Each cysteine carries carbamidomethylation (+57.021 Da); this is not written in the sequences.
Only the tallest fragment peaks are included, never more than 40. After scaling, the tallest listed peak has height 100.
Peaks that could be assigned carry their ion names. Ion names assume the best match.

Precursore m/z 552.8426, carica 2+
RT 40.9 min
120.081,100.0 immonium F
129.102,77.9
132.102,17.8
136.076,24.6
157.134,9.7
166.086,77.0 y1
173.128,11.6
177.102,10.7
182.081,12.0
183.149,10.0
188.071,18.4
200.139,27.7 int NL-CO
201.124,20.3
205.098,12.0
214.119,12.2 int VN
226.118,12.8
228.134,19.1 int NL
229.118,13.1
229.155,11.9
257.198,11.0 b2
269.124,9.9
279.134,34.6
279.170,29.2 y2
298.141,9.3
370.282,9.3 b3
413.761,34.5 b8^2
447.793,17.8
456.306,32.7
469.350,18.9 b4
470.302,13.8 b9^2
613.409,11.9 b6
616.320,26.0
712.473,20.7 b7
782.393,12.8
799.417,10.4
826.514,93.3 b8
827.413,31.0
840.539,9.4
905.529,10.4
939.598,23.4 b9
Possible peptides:
1. KKLVGSVNLF [99%]
PTMs: none; Calculated monoisotopic mass: 1103.6703 Da; Bonds covered: 7 of 9; Precursor neutral mass: 1103.671 Da; Residues the ladder does not order: G5-S6

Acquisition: The sample derives from Homo sapiens. The sample: strain: HEK 293T; extract: chymotrypsin digest. Digestion: chymotrypsin. Setup: Q Exactive, HCD.